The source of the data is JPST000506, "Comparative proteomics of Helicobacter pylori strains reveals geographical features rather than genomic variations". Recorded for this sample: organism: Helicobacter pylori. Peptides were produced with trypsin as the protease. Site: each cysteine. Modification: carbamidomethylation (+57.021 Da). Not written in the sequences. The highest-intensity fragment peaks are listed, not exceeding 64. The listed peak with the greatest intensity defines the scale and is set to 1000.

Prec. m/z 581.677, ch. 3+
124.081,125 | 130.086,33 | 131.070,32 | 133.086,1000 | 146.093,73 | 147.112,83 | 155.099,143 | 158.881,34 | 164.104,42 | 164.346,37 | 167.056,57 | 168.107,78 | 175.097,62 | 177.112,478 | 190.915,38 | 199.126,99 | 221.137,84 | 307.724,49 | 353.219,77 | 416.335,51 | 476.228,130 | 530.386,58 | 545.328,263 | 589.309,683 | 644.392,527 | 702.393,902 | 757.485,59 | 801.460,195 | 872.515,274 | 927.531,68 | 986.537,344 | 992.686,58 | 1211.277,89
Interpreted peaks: 147.11 [y1], 545.33 [y5], 644.39 [y6], 757.49 [y7], 476.23 [b4], 589.31 [b5], 702.39 [b6], 801.46 [b7], 986.54 [b9], 130.09 [y1-NH3]
Ranked matches:
  GRFDIIVANIVADVIK 0.50
  GRFDIIVANLVADVIK 0.50
I/L variants: identical fragment masses.
Precursor neutral mass: 1742.009 Da